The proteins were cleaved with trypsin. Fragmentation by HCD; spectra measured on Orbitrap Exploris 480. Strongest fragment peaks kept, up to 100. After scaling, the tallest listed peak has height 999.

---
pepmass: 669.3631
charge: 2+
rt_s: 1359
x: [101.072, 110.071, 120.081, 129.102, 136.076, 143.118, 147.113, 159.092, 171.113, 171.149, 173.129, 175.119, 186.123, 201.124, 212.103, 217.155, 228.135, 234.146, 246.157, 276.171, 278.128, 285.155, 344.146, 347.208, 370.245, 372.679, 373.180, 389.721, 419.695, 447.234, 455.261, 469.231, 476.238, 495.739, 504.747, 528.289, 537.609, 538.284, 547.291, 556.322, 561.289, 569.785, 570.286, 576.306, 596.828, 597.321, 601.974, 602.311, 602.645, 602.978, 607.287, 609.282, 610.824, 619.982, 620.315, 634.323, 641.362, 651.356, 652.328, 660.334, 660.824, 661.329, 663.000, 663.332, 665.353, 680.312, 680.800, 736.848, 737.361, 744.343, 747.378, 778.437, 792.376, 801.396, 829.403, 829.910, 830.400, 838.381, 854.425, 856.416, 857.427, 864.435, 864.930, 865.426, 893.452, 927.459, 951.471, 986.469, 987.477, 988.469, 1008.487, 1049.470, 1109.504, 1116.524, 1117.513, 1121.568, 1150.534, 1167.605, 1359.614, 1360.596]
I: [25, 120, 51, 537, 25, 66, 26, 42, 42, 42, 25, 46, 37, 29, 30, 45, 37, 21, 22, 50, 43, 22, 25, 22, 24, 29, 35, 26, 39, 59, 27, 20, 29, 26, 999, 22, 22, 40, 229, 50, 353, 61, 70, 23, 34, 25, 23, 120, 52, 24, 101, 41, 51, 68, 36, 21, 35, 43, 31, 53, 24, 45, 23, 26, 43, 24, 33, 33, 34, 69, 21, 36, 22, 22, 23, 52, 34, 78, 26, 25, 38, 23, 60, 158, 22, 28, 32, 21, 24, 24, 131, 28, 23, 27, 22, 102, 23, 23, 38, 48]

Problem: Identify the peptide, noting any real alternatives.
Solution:
1. AVSNRHIDDLVV (confidence 0.99)

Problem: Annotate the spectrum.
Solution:
110.071: H immonium
143.118: a2
171.113: b2
217.155: y2
344.146: internal IDD
389.721: b7 2+
447.234: b8 2+
495.739: b9-H2O 2+
504.747: b9 2+
528.289: b5
561.289: b10 2+
602.311: b11-NH3 2+
610.824: b11 2+
665.353: b6
778.437: b7
893.452: b8
1008.487: b9
1121.568: b10
1167.605: y10

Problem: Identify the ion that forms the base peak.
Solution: Identity of m/z 504.747: b9 2+ - the first 9 residues (AVSNRHIDD), charge 2+.